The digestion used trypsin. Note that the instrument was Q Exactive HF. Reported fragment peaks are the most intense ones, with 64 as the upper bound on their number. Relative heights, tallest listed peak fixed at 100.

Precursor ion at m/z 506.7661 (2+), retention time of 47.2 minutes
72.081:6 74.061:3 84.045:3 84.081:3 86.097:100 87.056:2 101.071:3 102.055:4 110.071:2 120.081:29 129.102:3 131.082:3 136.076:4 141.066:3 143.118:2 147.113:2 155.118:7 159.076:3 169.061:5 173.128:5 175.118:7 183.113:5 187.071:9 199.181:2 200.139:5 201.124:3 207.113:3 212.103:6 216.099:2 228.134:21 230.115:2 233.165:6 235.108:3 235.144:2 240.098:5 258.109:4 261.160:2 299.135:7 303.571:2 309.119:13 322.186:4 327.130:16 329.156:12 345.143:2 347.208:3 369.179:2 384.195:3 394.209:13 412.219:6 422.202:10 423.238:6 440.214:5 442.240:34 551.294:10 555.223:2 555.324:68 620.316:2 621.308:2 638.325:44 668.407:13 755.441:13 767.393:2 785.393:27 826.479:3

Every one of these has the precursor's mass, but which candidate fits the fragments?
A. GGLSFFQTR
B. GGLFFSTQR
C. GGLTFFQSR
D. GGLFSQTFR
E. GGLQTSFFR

D, GGLFSQTFR.

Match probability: 0.99
Fragment assignments: 74.061: imm(T), 84.045: imm(Q-17), 86.097: imm(L/I), 87.056: a_2, 101.071: imm(Q), 120.081: imm(F), 175.118: y_1, 200.139: a_3, 207.113: int. FS-28, 212.103: int. QT-18, 216.099: int. SQ, 228.134: b_3, 230.115: int. QT, 233.165: int. LF-28, 235.108: int. FS, 261.160: int. LF, 322.186: y_2, 384.195: y_6-18^2, 423.238: y_3, 551.294: y_4, 620.316: y_5-18, 638.325: y_5, 785.393: y_6